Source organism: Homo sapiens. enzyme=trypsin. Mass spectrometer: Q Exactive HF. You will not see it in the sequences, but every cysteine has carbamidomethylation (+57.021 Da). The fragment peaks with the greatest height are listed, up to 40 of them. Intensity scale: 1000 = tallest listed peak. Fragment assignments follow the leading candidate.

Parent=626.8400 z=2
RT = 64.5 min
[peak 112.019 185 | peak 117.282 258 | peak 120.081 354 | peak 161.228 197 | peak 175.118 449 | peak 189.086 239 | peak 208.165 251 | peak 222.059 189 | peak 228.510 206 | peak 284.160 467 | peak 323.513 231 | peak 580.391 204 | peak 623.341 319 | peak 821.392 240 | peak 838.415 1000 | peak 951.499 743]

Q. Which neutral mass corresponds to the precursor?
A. Computed: 1251.665 Da. Method: (m/z − 1.00728) × 2.

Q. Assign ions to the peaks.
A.
* 175.118 = y1 +R
* 623.341 = y5
* 838.415 = y7 +NT
* 951.499 = y8 +L
* 189.086 = b2 +ST
* 821.392 = y7-NH3
* 284.160 = b3-H2O
* 120.081 = imm F

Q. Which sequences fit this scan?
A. STLLNTMFGLR (0.99)